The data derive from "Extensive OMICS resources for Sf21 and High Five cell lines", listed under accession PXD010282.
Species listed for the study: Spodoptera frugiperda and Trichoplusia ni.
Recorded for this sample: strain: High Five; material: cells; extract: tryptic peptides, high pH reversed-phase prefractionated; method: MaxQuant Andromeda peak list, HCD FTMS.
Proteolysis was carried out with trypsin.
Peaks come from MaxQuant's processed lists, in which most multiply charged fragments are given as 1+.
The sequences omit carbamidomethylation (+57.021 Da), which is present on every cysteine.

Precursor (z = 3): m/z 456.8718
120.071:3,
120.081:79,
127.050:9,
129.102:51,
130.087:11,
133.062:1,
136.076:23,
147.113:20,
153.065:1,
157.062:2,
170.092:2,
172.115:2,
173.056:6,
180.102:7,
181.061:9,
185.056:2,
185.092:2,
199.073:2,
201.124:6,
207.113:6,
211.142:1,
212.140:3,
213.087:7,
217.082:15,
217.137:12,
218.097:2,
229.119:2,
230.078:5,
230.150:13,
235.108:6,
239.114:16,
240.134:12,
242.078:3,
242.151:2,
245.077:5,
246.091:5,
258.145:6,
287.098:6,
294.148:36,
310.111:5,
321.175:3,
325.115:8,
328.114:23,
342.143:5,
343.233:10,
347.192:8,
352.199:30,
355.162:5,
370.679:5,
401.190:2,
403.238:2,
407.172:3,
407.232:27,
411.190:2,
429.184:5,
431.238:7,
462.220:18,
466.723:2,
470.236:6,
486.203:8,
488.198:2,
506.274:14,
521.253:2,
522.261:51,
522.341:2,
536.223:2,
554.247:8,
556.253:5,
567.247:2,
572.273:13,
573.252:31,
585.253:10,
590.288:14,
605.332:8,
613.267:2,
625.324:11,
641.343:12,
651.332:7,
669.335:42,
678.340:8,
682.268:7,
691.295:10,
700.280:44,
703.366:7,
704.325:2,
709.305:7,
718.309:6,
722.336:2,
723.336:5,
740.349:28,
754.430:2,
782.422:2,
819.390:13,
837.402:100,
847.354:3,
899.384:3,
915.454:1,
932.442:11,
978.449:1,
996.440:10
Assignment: DEKPDDFDIM(ox)K, confident
Chemical formula: C58H89N13O23S; Calculated mass: 1367.5915 Da; Backbone bonds with an ion: 9 of 10; Protein: Protein MIX23 (LOC113500741, A0A7E5W9W2); Protein positions: 83-93; Organism: Trichoplusia ni; Residues whose order the peaks leave open: D1-E2
What each peak is:
imm(F): 120.081
y1-H2O+: 129.102
y1-NH3+: 130.087
y1+: 147.113
a2+: 217.082
y2-CH4SO+: 230.150
b2+: 245.077
y2+: 294.148
int(PDD): 328.114
y3-CH4SO+: 343.233
b3-H2O+: 355.162
y3+: 407.232
y4+: 522.261
y9-NH3++: 554.247
b5-H2O+: 567.247
b5+: 585.253
y5-CH4SO+: 605.332
y5+: 669.335
b6-H2O+: 682.268
b6+: 700.280
b7+: 847.354
y7+: 899.384
y8-CH4SO+: 932.442
y8+: 996.440